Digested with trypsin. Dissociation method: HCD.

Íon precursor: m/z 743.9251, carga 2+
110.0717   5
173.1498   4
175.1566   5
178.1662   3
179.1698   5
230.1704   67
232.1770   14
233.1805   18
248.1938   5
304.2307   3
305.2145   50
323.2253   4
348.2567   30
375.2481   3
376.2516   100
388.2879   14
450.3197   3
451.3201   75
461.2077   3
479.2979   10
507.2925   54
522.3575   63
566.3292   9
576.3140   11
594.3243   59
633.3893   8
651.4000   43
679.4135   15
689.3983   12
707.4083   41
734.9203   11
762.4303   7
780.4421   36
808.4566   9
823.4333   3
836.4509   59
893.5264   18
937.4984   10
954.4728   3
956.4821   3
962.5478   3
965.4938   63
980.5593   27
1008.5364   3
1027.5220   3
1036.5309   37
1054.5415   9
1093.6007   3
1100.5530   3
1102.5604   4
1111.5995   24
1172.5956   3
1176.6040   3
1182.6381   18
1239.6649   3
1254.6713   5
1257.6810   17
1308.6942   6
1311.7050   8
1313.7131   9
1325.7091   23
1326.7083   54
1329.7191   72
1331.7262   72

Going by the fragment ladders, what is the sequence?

Neutral mass 1485.836 Da (precursor m/z 743.9251, 2+).

y ladder as read from the C-terminus, with water plus a proton (19.018) as the base:
y1 451.3201: +432.3023 = K(+304.21)
y2 522.3575: +71.0374 = A
y3 651.4000: +129.0425 = E
y4 780.4421: +129.0421 = E
y5 893.5264: +113.0843 = L/I
y6 980.5593: +87.0329 = S
y7 1111.5995: +131.0402 = M
End of the y ladder to MH+: 375.24 = A with the terminal +304.21

The b series is read from the N-terminus and starts from a proton (1.007):
b1 376.2516: +375.2443 = A with the terminal +304.21
b2 507.2925: +131.0409 = M
b3 594.3243: +87.0318 = S
b4 707.4083: +113.0840 = L/I
b5 836.4509: +129.0426 = E
b6 965.4938: +129.0429 = E
b7 1036.5309: +71.0371 = A
From: last b ion; to: whole peptide (MH+ - H2O); difference: 432.30 = K(+304.21)

The peptide in the match is (tmtpro)-AMSLEEAK(tmtpro), at 1485.836 Da by calculation. The mass differences alone cannot distinguish L from I.

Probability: 99%
Fragment ions:
* 305.21 = intact tag
* 348.26 = a1+
* 376.25 = b1+
* 451.32 = y1+
* 461.21 = internal-MSLE
* 479.30 = a2+
* 507.29 = b2+
* 522.36 = y2+
* 566.33 = a3+
* 576.31 = b3-H2O+
* 594.32 = b3+
* 633.39 = y3-H2O+
* 651.40 = y3+
* 679.41 = a4+
* 689.40 = b4-H2O+
* 707.41 = b4+
* 734.92 = parent-H2O++
* 762.43 = y4-H2O+
* 780.44 = y4+
* 808.46 = a5+
* 836.45 = b5+
* 893.53 = y5+
* 937.50 = a6+
* 962.55 = y6-H2O+
* 965.49 = b6+
* 980.56 = y6+
* 1008.54 = a7+
* 1036.53 = b7+
* 1111.60 = y7+